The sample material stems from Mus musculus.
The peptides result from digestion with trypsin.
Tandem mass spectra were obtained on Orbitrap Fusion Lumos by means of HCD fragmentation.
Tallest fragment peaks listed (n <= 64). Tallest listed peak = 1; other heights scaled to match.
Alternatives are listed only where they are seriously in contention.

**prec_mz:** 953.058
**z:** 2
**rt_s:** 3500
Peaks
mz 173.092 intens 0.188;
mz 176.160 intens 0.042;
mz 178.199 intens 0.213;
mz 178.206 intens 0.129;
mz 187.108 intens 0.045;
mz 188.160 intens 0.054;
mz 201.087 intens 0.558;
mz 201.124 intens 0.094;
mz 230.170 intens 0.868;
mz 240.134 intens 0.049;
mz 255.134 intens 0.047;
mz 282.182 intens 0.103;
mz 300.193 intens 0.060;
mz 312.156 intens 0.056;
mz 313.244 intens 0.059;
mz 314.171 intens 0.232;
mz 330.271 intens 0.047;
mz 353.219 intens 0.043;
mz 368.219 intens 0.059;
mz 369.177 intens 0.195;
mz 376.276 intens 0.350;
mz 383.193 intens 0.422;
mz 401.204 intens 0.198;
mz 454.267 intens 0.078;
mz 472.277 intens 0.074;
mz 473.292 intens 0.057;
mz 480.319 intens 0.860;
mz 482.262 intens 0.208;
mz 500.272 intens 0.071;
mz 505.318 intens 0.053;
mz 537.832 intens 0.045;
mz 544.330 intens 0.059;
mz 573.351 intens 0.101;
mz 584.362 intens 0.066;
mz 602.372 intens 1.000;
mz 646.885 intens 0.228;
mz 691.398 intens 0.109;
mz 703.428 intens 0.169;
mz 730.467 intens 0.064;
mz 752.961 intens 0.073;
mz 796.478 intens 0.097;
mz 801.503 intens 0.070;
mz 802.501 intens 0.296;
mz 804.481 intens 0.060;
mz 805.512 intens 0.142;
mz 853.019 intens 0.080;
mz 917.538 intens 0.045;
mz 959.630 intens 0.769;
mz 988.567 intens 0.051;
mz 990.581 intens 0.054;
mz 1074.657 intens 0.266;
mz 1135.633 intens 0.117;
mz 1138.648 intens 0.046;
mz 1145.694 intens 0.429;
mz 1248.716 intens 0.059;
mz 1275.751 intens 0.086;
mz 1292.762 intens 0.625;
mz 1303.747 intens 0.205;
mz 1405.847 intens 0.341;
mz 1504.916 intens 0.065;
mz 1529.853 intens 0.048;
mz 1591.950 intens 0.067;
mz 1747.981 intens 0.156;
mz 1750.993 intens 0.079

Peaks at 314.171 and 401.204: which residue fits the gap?
Difference 87.033, in line with serine (S) (residue mass 87.032).

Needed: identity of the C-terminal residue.
The residue is lysine (K).

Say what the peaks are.
173.09	a2+
187.11	int SV
201.09	b2+
201.12	int LS
230.17	intact tag
282.18	int LSV-H2O
300.19	int LSV
314.17	b3+
376.28	y1+
383.19	b4-H2O+
401.20	b4+
472.28	a5+
473.29	int DK(+229.16)
482.26	b5-H2O+
500.27	b5+
505.32	y2+
544.33	int ADK(+229.16)
573.35	y6++
584.36	y3-H2O+
602.37	y3+
646.89	y7++
691.40	int FADK(+229.16)
703.43	y8++
752.96	y9++
796.48	y10++
853.02	y11++
917.54	y12++
959.63	y4+
1074.66	y5+
1145.69	y6+
1275.75	a10+
1292.76	y7+
1303.75	b10+
1405.85	y8+
1504.92	y9+
1529.85	b12+
1591.95	y10+

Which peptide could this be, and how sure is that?
AELSVIFADK(+229.16)PEK(+229.16) (confidence 0.99)

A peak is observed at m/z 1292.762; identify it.
mz=1292.762; ion=y7+; description=the last 7 residues (FADKPEK), charge 1+

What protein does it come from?
Long-chain-fatty-acid--CoA ligase 1 (Acsl1, P41216), residues 194 to 206.